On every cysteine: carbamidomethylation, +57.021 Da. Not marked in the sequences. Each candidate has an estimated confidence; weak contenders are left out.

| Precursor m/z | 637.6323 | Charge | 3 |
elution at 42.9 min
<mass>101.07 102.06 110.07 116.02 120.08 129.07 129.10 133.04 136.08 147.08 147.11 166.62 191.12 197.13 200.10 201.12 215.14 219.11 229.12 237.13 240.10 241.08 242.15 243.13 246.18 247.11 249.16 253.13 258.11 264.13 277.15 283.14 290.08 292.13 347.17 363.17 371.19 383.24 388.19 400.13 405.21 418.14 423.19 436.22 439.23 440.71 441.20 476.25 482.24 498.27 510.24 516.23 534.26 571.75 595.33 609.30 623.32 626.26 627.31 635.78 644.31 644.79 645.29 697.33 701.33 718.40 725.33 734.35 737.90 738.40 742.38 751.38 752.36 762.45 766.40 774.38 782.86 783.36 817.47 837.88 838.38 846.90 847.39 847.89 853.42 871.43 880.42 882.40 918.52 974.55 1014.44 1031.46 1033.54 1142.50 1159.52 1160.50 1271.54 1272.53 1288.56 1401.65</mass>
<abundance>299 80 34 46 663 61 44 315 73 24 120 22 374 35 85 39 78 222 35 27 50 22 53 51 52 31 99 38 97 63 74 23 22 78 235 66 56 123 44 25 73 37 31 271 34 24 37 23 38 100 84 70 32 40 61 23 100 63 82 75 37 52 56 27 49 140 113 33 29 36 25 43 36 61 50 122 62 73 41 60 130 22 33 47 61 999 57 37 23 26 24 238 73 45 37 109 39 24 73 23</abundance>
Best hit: FAQYLQQ(deam)CPFEDHVK
Confidence: probable, 85%
Not ruled out: FAQYLQ(deam)QCPFEDHVK, outside chance, 10%
Mods: deamidation on Q7
Formula: C87H123N21O26S
Calculated mass: 1909.8669 Da
Cleavages seen: 14 of 14
Protein match: Albumin (ALB, P02768)
Protein's organism: Homo sapiens
Precursor neutral mass: 1909.875 Da
Stretches of unproven order: none
What each peak is (first sequence): y(7) (871.43), Imm-F (120.08), a(2) (191.12), Imm-C(cam) (133.04), Imm-Q (101.07), y(7)++ (436.22), y(8) (1031.46), b(3) (347.17), b(2) (219.11), y(13)-NH3++ (838.38), y(3) (383.24), y(6) (774.38), y(1) (147.11), PFEDHV internal (725.33), y(9) (1160.50), b(5) (623.32), y(4) (498.27), YL-CO internal (249.16), QQ(deam) internal (258.11), AQ internal (200.10), b(4) (510.24), y(5) (627.31), Imm-E (102.06), QY internal (292.13), y(10)-H2O++ (635.78), YL internal (277.15), y(12)++ isotope (783.36), Imm-Y (136.08), QYL internal (405.21), y(10) (1288.56), y(8)++ (516.23), AQY internal (363.17), PFEDH internal (626.26), QY-CO internal (264.13), y(12)++ (782.86), a(5) (595.33), y(7)-H2O (853.42), y(13)-H2O++ (837.88), b(7) (880.42), LQQ(deam) internal (371.19), y(10)++ isotope (645.29), LQ internal (242.15), y(10)++ (644.79), y(2) (246.18), y(11)++ (701.33), y(13)++ 2nd isotope (847.89), y(9)-H2O (1142.50), y(1)-H2O (129.10), b(6) (751.38), y(9)-H2O++ (571.75), y(10)-NH3 (1271.54), a(4) (482.24), QQ(deam)C internal (418.14), y(14)++ (882.40), Imm-H (110.07), b(6)-NH3 (734.35), y(13)++ isotope (847.39), YLQQ(deam) internal (534.26), HV internal (237.13), y(8)-NH3 (1014.44), AQYL internal (476.25), y(5)-H2O (609.30), y(11) (1401.65), Q(deam)C internal (290.08), y(13)++ (846.90)

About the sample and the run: The specimen is from Homo sapiens. The experiment used HCD for fragmentation.